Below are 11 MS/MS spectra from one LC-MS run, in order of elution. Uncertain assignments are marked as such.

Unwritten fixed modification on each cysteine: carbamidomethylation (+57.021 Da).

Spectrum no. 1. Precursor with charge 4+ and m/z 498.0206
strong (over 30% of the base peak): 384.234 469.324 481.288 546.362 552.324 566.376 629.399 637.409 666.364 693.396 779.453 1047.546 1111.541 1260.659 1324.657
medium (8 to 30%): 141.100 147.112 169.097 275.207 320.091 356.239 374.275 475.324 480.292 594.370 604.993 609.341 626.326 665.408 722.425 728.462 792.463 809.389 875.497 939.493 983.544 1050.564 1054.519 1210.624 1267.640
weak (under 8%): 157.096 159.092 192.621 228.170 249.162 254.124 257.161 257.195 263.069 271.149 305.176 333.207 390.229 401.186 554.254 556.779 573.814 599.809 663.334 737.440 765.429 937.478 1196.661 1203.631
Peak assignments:
* 141.100 = internal PA-CO
* 147.112 = y1
* 157.096 = internal GV
* 169.097 = internal PA
* 192.621 = b3²⁺
* 228.170 = internal VK
* 249.162 = b4²⁺
* 257.195 = y2-H2O
* 263.069 = internal DM[Oxidation]
* 271.149 = internal NR
* 275.207 = y2
* 320.091 = internal GDM[Oxidation]
* 333.207 = b6²⁺
* 356.239 = a3
* 374.275 = y3
* 384.234 = b3
* 390.229 = b8²⁺
* 475.324 = y4
* 480.292 = b4-NH3
* 481.288 = internal NRLP
* 546.362 = y5
* 566.376 = a5
* 594.370 = b5
* 629.399 = y6-CH4SO
* 637.409 = a6
* 665.408 = b6
* 693.396 = y6
* 722.425 = b7
* 728.462 = y7-CH4SO
* 779.453 = b8
* 792.463 = y7
* 875.497 = y8-CH4SO
* 939.493 = y8
* 1047.546 = y10-CH4SO
* 1050.564 = b11
* 1054.519 = y9
* 1111.541 = y10
* 1203.631 = y12-CH4SO
* 1210.624 = y11
* 1260.659 = y13-CH4SO
* 1267.640 = y12
* 1324.657 = y13
Likeliest peptide: LNRLPAGGVGDM[Oxidation]VM[Oxidation]ATVKK
Estimated confidence: firm, 99%
Not ruled out: none
Molecular formula: C84H149N25O26S2
Observed mass: 1988.053 Da

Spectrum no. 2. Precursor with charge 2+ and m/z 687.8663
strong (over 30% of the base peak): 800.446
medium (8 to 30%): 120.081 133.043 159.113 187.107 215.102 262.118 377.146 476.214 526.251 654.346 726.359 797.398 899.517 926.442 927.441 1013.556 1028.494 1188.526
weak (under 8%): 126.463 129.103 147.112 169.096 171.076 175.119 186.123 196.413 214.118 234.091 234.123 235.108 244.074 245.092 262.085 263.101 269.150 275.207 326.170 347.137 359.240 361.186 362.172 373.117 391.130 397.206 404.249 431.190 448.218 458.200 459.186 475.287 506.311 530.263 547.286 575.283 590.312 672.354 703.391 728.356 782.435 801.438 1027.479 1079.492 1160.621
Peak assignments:
* 120.081 = immonium F
* 129.103 = y1-H2O
* 147.112 = y1
* 186.123 = internal NV-CO
* 187.107 = a2
* 214.118 = internal NV
* 215.102 = b2
* 234.123 = internal FN-CO
* 235.108 = internal DF-CO
* 262.118 = internal FN
* 263.101 = internal DF
* 275.207 = y2
* 326.170 = internal PLD
* 361.186 = internal FNV
* 362.172 = b3
* 377.146 = internal DFN
* 397.206 = internal PLDA
* 404.249 = y3
* 448.218 = a4
* 458.200 = b4-H2O
* 459.186 = b4-NH3
* 475.287 = y4
* 476.214 = b4
* 526.251 = internal PLDAE
* 547.286 = a5
* 575.283 = b5
* 590.312 = y5
* 654.346 = internal PLDAEK
* 703.391 = y6
* 782.435 = y7-H2O
* 800.446 = y7
* 899.517 = y8
* 1013.556 = y9
* 1160.621 = y10
Likeliest peptide: VDFNVPLDAEKK
Estimated confidence: firm, 99%
Not ruled out: none
Molecular formula: C62H99N15O20
From protein: Phosphoglycerate kinase (SMACR_03048, A0A8S8ZW14)
Observed mass: 1373.718 Da

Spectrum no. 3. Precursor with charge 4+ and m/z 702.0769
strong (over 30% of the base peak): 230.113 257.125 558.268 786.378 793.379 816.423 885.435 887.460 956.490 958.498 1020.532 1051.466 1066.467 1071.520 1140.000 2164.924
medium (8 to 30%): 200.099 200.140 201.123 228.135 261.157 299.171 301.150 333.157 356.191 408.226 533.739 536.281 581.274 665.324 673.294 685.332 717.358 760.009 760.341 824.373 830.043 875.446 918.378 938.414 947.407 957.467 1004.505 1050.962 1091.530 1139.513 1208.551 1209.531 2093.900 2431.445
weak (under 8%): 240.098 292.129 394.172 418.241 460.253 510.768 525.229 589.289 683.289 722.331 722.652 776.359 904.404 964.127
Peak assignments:
* 230.113 = b3
* 257.125 = internal GAQ
* 299.171 = internal AQV
* 301.150 = b4
* 356.191 = internal GAQV
* 558.268 = y4
* 673.294 = y5
* 760.009 = y20³⁺
* 760.341 = y20³⁺ M+1
* 786.378 = y6
* 885.435 = y7
* 938.414 = y16-NH3²⁺
* 956.490 = y8
* 1071.520 = y9
* 1139.513 = y20²⁺
* 1208.551 = y10
* 2093.900 = y18
* 2164.924 = y19
Likeliest peptide: TAGAQVIANSGHDDM[Oxidation]IHDAVLDYYGR
Estimated confidence: good, 90%
Not ruled out: none
Molecular formula: C119H181N35O42S
From protein: Protein transport protein SEC13 (SMACR_00646, A0A8S8ZSZ9)
Observed mass: 2804.278 Da

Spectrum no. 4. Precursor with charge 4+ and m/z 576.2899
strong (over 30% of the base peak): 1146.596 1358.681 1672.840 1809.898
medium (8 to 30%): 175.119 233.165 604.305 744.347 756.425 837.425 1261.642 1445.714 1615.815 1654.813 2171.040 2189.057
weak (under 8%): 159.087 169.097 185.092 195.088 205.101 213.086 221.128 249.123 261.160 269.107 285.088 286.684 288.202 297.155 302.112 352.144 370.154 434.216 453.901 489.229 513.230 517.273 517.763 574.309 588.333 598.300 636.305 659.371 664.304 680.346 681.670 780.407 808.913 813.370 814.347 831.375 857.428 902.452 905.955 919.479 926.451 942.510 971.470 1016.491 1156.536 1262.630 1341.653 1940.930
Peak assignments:
* 175.119 = y1
* 185.092 = internal SP
* 195.088 = internal HG
* 213.086 = internal PD
* 221.128 = internal FT-CO
* 233.165 = a2
* 249.123 = internal FT
* 261.160 = b2
* 269.107 = internal MH
* 286.684 = y4²⁺
* 352.144 = internal TMH-H2O
* 370.154 = internal TMH
* 744.347 = b7
* 857.428 = b8
* 902.452 = y7-NH3
* 919.479 = y7
* 926.451 = b9-H2O
* 1016.491 = y8-NH3
* 1146.596 = y9
* 1156.536 = b11
* 1261.642 = y10
* 1341.653 = y11-NH3
* 1358.681 = y11
* 1445.714 = y12
* 1615.815 = y14
* 1654.813 = y15-H2O
* 1672.840 = y15
* 1809.898 = y16
* 1940.930 = y17
* 2171.040 = y19-H2O
* 2189.057 = y19
Likeliest peptide: IFTMHGGLSPDLNSMEQIRR
Estimated confidence: firm, 99%
Not ruled out: none
Molecular formula: C98H160N30O30S2
From protein: Serine/threonine-protein phosphatase (SMACR_00134, A0A8S8ZSG0)
Observed mass: 2301.130 Da

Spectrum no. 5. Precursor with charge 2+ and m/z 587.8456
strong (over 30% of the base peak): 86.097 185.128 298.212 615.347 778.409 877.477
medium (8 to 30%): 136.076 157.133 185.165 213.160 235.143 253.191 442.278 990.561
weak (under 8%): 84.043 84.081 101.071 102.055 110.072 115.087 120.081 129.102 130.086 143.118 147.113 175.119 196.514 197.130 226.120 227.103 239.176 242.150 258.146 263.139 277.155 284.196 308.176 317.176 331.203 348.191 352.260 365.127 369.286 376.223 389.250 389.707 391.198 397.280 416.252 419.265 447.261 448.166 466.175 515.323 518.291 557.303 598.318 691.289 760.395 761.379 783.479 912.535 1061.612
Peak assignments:
* 84.043 = immonium E-H2O
* 86.097 = immonium L/I
* 102.055 = immonium E
* 136.076 = immonium Y
* 157.133 = a2
* 175.119 = y1
* 185.128 = b2
* 185.165 = internal LV-CO
* 213.160 = internal LV
* 227.103 = internal PE
* 235.143 = internal VY-CO
* 263.139 = internal VY
* 284.196 = internal ALV
* 298.212 = b3
* 308.176 = y5²⁺
* 369.286 = a4
* 376.223 = internal LVY
* 389.250 = y3
* 389.707 = y6²⁺
* 397.280 = b4
* 447.261 = internal ALVY
* 518.291 = y4
* 598.318 = y5-NH3
* 615.347 = y5
* 760.395 = y6-H2O
* 761.379 = y6-NH3
* 778.409 = y6
* 877.477 = y7
* 990.561 = y8
Likeliest peptide: LALVYPETLR
Estimated confidence: firm, 99%
Not ruled out: none
Molecular formula: C55H91N13O15
From protein: AP-3 complex subunit delta (SMACR_08352, A0A8S8ZNZ5)
Observed mass: 1173.677 Da

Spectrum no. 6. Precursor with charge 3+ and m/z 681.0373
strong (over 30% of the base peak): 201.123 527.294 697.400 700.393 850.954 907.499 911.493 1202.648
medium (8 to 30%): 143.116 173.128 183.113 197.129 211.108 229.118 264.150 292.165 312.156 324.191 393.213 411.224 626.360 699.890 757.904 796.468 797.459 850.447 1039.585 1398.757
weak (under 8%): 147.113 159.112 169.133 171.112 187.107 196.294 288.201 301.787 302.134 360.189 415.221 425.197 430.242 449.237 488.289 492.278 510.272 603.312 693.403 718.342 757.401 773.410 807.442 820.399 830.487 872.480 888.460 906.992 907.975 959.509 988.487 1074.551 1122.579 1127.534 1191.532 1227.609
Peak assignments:
* 143.116 = internal VA-CO
* 159.112 = internal SV-CO
* 169.133 = internal PV-CO
* 171.112 = internal VA
* 187.107 = internal SV
* 197.129 = internal PV
* 201.123 = a2
* 211.108 = b2-H2O
* 229.118 = b2
* 264.150 = y5²⁺
* 292.165 = internal YK
* 302.134 = internal SVD
* 312.156 = internal VDP
* 324.191 = b3-H2O
* 360.189 = internal PVY
* 411.224 = b4-H2O
* 415.221 = internal LSVD
* 430.242 = y4
* 488.289 = internal PVYK
* 510.272 = y5-NH3
* 527.294 = y5
* 603.312 = internal PVYKD
* 626.360 = y6
* 697.400 = y7
* 699.890 = y13²⁺
* 757.401 = y14²⁺
* 757.904 = b14²⁺
* 796.468 = y8
* 850.447 = y16²⁺
* 906.992 = y17²⁺
* 911.493 = y9
* 1039.585 = y10
* 1202.648 = y11
* 1227.609 = b11-H2O
* 1398.757 = y13
Likeliest peptide: EVLSVDPVYKDVAVPTGPR
Estimated confidence: firm, 99%
Not ruled out: none
Molecular formula: C92H149N23O29
From protein: Fatty acid synthase subunit alpha (SMACR_00841, A0A8S8ZM27)
Observed mass: 2040.090 Da

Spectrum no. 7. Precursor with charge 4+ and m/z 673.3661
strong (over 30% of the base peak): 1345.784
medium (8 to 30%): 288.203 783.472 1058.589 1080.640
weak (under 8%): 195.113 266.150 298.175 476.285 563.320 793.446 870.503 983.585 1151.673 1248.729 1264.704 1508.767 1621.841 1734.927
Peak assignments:
* 1264.704 = y11
* 1508.767 = y13
* 1621.841 = y14
* 1734.927 = y15
Likeliest peptide: AVFEAPDILLLDEPTNHLDVKNVK
Estimated confidence: tentative, 60%
Not ruled out: none of these (tentative, 40%)
Observed mass: 2689.435 Da

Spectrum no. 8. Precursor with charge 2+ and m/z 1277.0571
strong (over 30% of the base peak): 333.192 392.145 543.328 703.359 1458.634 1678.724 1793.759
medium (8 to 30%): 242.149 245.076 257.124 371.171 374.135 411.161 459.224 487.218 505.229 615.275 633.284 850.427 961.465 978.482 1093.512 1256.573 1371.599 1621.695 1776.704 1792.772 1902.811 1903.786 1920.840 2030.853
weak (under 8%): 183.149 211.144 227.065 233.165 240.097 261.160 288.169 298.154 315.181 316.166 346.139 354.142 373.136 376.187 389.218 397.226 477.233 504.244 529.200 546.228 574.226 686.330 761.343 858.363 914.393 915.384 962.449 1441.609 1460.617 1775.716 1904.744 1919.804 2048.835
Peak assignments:
* 183.149 = internal PI-CO
* 211.144 = internal PI
* 227.065 = b2-H2O
* 233.165 = internal FL-CO
* 242.149 = internal LQ
* 245.076 = b2
* 257.124 = internal QQ
* 261.160 = internal FL
* 315.181 = y2-H2O
* 316.166 = y2-NH3
* 333.192 = y2
* 374.135 = b3-H2O
* 376.187 = internal DFL
* 389.218 = internal FLQ
* 392.145 = b3
* 397.226 = internal PIW
* 477.233 = a4
* 487.218 = b4-H2O
* 504.244 = internal DFLQ
* 505.229 = b4
* 543.328 = y4
* 615.275 = b5-H2O
* 633.284 = b5
* 686.330 = y5-NH3
* 703.359 = y5
* 761.343 = b6
* 850.427 = y6
* 858.363 = b7-NH3
* 914.393 = b8-H2O
* 915.384 = b8-NH3
* 961.465 = y7-NH3
* 978.482 = y7
* 1093.512 = y8
* 1256.573 = y9
* 1371.599 = y10
* 1441.609 = y11-NH3
* 1458.634 = y11
* 1621.695 = y12
* 1678.724 = y13
* 1775.716 = y14-NH3
* 1792.772 = y14
* 1902.811 = y15-H2O
* 1903.786 = y15-NH3
* 1920.840 = y15
* 2030.853 = y16-H2O
Likeliest peptide: EDFLQQNGYSDYDQFCPIWK
Estimated confidence: firm, 99%
Not ruled out: none
Molecular formula: C116H157N27O37S
From protein: V-type proton ATPase catalytic subunit A (SMACR_07533, A0A8S8ZUJ3)
Observed mass: 2552.100 Da

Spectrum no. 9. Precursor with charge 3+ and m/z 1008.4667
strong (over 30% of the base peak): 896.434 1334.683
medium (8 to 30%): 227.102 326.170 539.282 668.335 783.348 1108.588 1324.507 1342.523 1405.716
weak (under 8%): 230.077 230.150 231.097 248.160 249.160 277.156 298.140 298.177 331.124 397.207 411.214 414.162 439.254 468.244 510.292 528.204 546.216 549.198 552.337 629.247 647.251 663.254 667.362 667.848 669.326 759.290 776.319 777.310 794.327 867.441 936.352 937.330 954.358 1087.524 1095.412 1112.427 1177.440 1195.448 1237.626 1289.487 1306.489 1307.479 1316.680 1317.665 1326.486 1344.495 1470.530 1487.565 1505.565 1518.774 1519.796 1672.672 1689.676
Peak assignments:
* 227.102 = internal PE
* 230.077 = b2
* 230.150 = y2-H2O
* 231.097 = internal TE
* 248.160 = y2
* 249.160 = internal YL-CO
* 277.156 = internal YL
* 298.140 = internal APE
* 326.170 = internal PEV
* 331.124 = b3
* 397.207 = internal APEV
* 414.162 = b4-H2O
* 439.254 = internal PEVL
* 468.244 = y4
* 528.204 = b5-H2O
* 539.282 = y5
* 546.216 = b5
* 552.337 = internal PEVLL
* 629.247 = b6-H2O
* 667.362 = internal PEVLLD
* 667.848 = y12²⁺
* 776.319 = b7-H2O
* 777.310 = b7-NH3
* 783.348 = y7
* 794.327 = b7
* 896.434 = y8
* 936.352 = b8-H2O
* 937.330 = b8-NH3
* 954.358 = b8
* 1095.412 = b10-NH3
* 1108.588 = y10
* 1112.427 = b10
* 1237.626 = y11
* 1316.680 = y12-H2O
* 1317.665 = y12-NH3
* 1324.507 = b12-H2O
* 1334.683 = y12
* 1342.523 = b12
* 1405.716 = y13
* 1487.565 = b13-H2O
* 1505.565 = b13
* 1672.672 = b15-NH3
Likeliest peptide: NDTTNTFCGTTEYLAPEVLLDEAGYTK
Estimated confidence: firm, 99%
Not ruled out: none
Molecular formula: C131H199N31O49S
From protein: non-specific serine/threonine protein kinase (SMACR_02921, A0A8S8ZXD3)
Observed mass: 3022.378 Da

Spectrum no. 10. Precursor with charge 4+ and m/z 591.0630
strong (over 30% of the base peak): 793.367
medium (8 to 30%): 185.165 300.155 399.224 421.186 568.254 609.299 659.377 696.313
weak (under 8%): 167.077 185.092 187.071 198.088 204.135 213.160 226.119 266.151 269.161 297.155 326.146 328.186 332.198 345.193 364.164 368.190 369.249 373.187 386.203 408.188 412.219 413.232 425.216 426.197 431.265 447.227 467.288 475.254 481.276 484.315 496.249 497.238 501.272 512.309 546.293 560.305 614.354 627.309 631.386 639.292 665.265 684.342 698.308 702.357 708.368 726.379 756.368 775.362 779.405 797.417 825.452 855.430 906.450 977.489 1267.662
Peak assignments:
* 185.092 = internal PS
* 185.165 = a2
* 187.071 = internal DA
* 204.135 = y2
* 213.160 = b2
* 226.119 = internal PGA
* 300.155 = internal LDA
* 328.186 = b3
* 332.198 = internal ALF
* 364.164 = y3
* 373.187 = internal PGAF
* 399.224 = b4
* 412.219 = internal PSVQ
* 421.186 = y4
* 447.227 = internal DALF
* 484.315 = a5
* 512.309 = b5
* 568.254 = y5
* 609.299 = y13-NH3²⁺
* 639.292 = y6
* 659.377 = b6
* 696.313 = y7
* 793.367 = y8
* 825.452 = b8-H2O
* 906.450 = y9
* 977.489 = y10
* 1267.662 = b13-H2O
Likeliest peptide: VLDALFPSVQGGTVAIPGAFGCGK
Estimated confidence: firm, 99%
Not ruled out: none
Molecular formula: C107H169N27O31S
From protein: V-type proton ATPase catalytic subunit A (SMACR_07533, A0A8S8ZUJ3)
Observed mass: 2360.223 Da

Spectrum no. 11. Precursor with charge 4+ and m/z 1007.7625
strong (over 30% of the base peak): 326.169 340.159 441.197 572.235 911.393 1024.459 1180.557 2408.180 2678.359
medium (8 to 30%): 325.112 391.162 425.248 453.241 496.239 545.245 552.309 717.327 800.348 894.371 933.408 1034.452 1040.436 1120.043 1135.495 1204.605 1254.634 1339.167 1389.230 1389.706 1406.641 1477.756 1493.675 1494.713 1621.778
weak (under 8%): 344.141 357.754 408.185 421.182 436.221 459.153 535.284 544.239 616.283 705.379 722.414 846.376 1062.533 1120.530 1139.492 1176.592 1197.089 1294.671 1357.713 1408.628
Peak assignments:
* 326.169 = b3
* 340.159 = internal PAGN
* 344.141 = internal IDD
* 391.162 = y3-NH3
* 408.185 = y3
* 441.197 = internal PIDD
* 453.241 = internal PAGNI
* 459.153 = internal DDMP
* 545.245 = y4
* 552.309 = internal PAGNIV
* 572.235 = internal PIDDM
* 616.283 = y5
* 717.327 = y6
* 800.348 = b7
* 846.376 = y7
* 933.408 = y8
* 1034.452 = y9
* 1135.495 = y10
* 1139.492 = b11
* 1204.605 = y22²⁺
* 1339.167 = y25²⁺
* 1406.641 = y13
* 1493.675 = y14
* 1621.778 = y15
* 2408.180 = y22
Likeliest peptide: VEPIDDMPAGNIVGLVGIDQFLLKSGTLTTSETAHNM[Oxidation]K
Estimated confidence: good, 90%
Not ruled out: none
Molecular formula: C175H287N45O59S2
From protein: Elongation factor 2 (SMACR_00852, A0A8S9A7J5)
Observed mass: 4027.021 Da

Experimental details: The sample was obtained from Sordaria macrospora. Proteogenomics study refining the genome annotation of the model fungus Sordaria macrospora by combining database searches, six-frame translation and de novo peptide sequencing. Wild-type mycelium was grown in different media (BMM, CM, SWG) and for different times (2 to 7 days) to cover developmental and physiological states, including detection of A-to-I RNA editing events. Experimental condition: strain: R19027 (wild type); genotype: wild type; genome: PRJNA391581; material: mycelium; time: 7 days; medium: BMM liquid medium; method: trypsin digestion, pH 8. Digestion enzyme: trypsin.